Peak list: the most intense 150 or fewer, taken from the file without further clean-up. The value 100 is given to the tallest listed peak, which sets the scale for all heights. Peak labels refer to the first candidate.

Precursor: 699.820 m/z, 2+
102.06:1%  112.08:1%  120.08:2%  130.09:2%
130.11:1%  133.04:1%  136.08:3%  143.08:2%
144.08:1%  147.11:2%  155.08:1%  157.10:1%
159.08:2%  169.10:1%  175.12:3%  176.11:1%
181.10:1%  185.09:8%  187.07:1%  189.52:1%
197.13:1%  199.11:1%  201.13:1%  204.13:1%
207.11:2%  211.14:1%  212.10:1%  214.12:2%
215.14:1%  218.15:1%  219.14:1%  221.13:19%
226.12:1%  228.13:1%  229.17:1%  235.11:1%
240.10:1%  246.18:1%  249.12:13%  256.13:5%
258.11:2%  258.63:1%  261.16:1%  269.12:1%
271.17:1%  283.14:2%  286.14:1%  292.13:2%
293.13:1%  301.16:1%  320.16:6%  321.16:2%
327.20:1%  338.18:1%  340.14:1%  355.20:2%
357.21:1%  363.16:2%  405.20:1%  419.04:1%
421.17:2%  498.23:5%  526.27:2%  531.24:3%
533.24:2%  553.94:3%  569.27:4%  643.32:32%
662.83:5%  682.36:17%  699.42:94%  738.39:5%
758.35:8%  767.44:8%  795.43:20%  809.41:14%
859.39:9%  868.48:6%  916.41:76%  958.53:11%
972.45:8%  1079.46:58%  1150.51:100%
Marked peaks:
120.08 imm(F)
136.08 imm(Y)
175.12 y(1)
187.07 internal DA
207.11 internal AY-CO
221.13 a(2)
235.11 internal AY
249.12 b(2)
292.13 internal AYG
293.13 internal AYG M+1
320.16 b(3)
321.16 y(2)-NH3
338.18 y(2)
531.24 y(9)-H2O++
643.32 y(5)
758.35 y(6)
859.39 y(7)
916.41 y(8)
1150.51 y(10)
Peptide call: TFAYGTDASFYR (prob. 99%)
Intensity explained: 47%
Cleavages seen: 8 of 11
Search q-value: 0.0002
Order taken from the database: T1-F2, A8-F10

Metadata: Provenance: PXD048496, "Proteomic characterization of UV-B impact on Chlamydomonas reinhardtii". Sample from Chlamydomonas reinhardtii. Experimental condition: material: cells, membrane-enriched pellet; treatment: UV-B; time: 16 h; medium: High Salt Medium. The protease here was trypsin. The instrument used was Q Exactive HF.